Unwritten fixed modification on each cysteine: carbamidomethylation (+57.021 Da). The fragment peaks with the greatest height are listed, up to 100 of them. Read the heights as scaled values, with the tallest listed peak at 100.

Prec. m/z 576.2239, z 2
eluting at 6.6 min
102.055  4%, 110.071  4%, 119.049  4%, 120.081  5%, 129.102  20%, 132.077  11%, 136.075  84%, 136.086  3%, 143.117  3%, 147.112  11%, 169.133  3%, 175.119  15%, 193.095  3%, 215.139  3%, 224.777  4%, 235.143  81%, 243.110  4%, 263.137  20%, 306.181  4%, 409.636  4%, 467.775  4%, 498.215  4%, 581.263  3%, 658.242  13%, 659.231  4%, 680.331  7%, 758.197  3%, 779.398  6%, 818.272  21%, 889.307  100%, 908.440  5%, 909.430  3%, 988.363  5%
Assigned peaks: y1 +R = 175.119, y3 +CY = 498.215, y4 +C = 658.242, y5 +C = 818.272, y5^2 = 409.636, y6 +A = 889.307, y7 +V = 988.363, b2 +YV = 263.137, a2 = 235.143, a3 = 306.181, imm(Y) = 136.075
Match: YVACCCYR
Estimated probability: 0.99
Elemental formula: C47H70N14O14S3; Calculated mass: 1150.4358 Da; Backbone bonds with an ion: 6 of 7; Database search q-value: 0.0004; Neutral mass: 1150.433 Da; Order taken from the database: C6-Y7

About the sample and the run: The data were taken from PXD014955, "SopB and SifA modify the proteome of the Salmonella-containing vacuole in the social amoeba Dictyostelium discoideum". Species listed for the study: Dictyostelium discoideum and Salmonella enterica subsp. enterica serovar Typhimurium str. 14028S. The study asks how the Salmonella Typhimurium effectors SopB and SifA remodel the Salmonella-containing vacuole in the amoeba Dictyostelium discoideum. Fractions enriched in the vacuoles were isolated from amoebae infected with wild-type, sopB or sifA bacteria and analysed by gel-fractionated shotgun proteomics. The sample: fraction: gel slice 3. Cleaved with trypsin. Recorded with HCD fragmentation (instrument: Q Exactive).